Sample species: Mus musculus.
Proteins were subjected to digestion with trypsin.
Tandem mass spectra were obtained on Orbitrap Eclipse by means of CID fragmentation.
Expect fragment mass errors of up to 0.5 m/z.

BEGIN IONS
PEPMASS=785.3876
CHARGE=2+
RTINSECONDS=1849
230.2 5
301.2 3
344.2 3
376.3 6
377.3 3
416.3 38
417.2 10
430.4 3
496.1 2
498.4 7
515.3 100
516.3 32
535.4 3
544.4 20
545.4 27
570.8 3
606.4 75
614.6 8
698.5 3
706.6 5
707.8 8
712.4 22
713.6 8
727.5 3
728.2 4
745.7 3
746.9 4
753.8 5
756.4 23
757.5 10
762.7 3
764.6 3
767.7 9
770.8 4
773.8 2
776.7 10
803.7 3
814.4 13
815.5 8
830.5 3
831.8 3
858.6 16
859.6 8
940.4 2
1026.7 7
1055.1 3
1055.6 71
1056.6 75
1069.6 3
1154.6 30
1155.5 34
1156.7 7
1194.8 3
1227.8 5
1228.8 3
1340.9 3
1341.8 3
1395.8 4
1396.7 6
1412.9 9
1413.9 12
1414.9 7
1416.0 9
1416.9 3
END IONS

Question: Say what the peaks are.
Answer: b1 301.2; b2 416.3; b2 iso1 417.2; y4 515.3; y4 iso1 516.3; b5 756.4; b5 iso1 757.5; prec-H2O 2+ 776.7; y7 814.4; y7 iso1 815.5; b7 940.4; b8 1055.6; y10 1154.6; b11 1395.8

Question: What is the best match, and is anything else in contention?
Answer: (tmt)-ADPQDLADPQDR (0.98)

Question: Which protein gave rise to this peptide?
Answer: Germ cell nuclear acidic protein (Gcna, A0A1D9BZF0), residues 435 to 446.